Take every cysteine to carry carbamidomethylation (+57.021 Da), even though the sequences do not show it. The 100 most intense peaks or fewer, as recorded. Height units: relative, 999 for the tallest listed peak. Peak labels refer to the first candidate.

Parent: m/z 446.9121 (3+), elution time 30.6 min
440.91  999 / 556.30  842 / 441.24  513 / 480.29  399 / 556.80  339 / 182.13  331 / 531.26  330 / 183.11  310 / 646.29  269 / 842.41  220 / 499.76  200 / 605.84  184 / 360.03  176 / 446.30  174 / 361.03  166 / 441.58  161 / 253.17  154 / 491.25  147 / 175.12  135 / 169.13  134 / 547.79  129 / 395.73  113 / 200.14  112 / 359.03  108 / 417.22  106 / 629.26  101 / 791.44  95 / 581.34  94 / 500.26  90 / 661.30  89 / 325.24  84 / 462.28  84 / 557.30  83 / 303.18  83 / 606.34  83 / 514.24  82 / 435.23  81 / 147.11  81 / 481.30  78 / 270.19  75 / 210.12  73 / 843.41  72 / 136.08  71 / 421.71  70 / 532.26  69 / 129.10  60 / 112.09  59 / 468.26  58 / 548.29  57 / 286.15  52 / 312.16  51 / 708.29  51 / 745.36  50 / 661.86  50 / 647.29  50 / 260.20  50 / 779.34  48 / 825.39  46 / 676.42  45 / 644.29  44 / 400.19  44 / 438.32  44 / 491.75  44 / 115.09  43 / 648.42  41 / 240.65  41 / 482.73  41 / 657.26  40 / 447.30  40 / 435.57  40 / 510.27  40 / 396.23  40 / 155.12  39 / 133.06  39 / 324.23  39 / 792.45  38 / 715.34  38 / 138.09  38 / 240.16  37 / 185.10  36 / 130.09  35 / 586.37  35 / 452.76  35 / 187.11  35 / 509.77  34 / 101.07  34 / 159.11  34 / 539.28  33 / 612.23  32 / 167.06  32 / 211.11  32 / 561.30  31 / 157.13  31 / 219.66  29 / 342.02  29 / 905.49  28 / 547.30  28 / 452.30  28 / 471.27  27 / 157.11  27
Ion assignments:
101.07: a1
112.09: imm(R-NH3)
157.11: y1-H2O
175.12: y1
200.14: a2
210.12: b2-H2O
211.11: b2-NH3
240.16: b4-H2O 2+
240.65: b4-NH3 2+
270.19: int. LR
286.15: y2-NH3
303.18: y2
312.16: int. PVD
395.73: b7-H2O 2+
396.23: b7-H2O 2+ 13C
400.19: y3-NH3
417.22: y3
421.71: y7 2+
440.91: precursor-H2O 3+
441.24: precursor-H2O 3+ 13C
441.58: precursor-H2O 3+ 13C2
452.76: b8-H2O 2+
468.26: int. RPVD
480.29: b4-NH3
481.30: b4-NH3 13C
491.25: y8-NH3 2+
491.75: y8-NH3 2+ 13C
499.76: y8 2+
500.26: y8 2+ 13C
509.77: b9-H2O 2+
510.27: b9-NH3 2+
514.24: y4-NH3
531.26: y4
532.26: y4 13C
547.30: y9-H2O 2+
547.79: y9-NH3 2+
548.29: y9-NH3 2+ 13C
556.30: y9 2+
556.80: y9 2+ 13C
557.30: y9 2+ 13C2
605.84: y10 2+
606.34: y10 2+ 13C
629.26: y5-NH3
646.29: y5
647.29: y5 13C
676.42: b6-NH3
745.36: y6
791.44: b7-NH3
792.45: b7-NH3 13C
825.39: y7-NH3
842.41: y7
843.41: y7 13C
905.49: b8-NH3
Proposed peptides:
1. QVLRPVDNNQR (0.99)
Bonds covered: 10 of 10; Observed mass: 1337.714 Da; Stretches of unproven order: none

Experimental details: Material from Segatella baroniae B14 was analysed. Protein extraction, SDS-PAGE, in-gel tryptic digest, STAGE tips; nano-LC (C18, 110 min gradient) on Q Exactive HF-X, label-free quantification with MaxQuant. Conditions of this sample: strain: B14; material: cells; medium: M2-B. Proteins were proteolysed with trypsin. Fragmentation was done with HCD.